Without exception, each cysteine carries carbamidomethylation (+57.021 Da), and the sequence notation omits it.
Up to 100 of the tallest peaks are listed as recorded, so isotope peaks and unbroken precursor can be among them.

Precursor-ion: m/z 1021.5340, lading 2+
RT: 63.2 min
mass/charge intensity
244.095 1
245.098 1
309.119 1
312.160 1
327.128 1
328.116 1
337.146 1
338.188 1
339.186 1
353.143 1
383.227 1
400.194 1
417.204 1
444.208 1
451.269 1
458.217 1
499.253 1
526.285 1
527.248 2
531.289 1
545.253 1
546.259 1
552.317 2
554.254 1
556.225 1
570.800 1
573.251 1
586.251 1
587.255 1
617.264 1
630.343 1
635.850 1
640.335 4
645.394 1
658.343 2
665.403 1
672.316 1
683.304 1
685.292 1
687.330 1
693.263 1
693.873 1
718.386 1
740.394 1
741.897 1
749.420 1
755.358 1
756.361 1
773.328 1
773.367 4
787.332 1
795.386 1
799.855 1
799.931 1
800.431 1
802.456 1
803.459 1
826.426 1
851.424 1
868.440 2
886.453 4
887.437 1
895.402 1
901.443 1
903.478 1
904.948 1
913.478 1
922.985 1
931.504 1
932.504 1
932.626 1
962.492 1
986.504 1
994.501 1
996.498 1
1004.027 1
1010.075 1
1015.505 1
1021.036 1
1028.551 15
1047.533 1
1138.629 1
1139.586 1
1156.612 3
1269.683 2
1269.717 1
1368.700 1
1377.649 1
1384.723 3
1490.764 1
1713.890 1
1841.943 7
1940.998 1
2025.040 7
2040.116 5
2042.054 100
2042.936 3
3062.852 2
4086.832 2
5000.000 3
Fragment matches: 338.19 -> y2; 451.27 -> y3; 552.32 -> y4; 665.40 -> y5; 802.46 -> y6; 931.50 -> y7; 1028.55 -> y8; 1156.61 -> y9; 1269.68 -> y10; 1384.72 -> y11; 799.93 -> y13^2+; 1713.89 -> y14; 1841.94 -> y15; 1941.00 -> y16; 444.21 -> b4; 545.25 -> b5; 658.34 -> b6; 773.37 -> b7; 886.45 -> b8; 1377.65 -> b12; 1490.76 -> b13; 913.48 -> y7-18; 1139.59 -> y9-17; 740.39 -> y12-18^2+; 962.49 -> y16-17^2+; 312.16 -> b3-17; 527.25 -> b5-18; 640.34 -> b6-18; 755.36 -> b7-18; 868.44 -> b8-18; 996.50 -> b9-18; 630.34 -> a6; 2042.05 -> prec; 803.46 -> y6 isotope; 932.50 -> y7 isotope
First choice: TVQDTIDLQPEHITLYR (prob. 0.99)
Calculated mass: 2041.0480 Da
Explained intensity: 75%
Bond coverage: 15 of 16
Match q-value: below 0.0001
Precursor neutral mass: 2041.053 Da

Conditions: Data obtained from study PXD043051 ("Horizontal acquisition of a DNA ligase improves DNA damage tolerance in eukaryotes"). Species sampled: Adineta vaga. Experimental condition: material: whole animal soluble protein extract. Digestion of the proteins employed trypsin. Spectra were acquired on timsTOF Pro.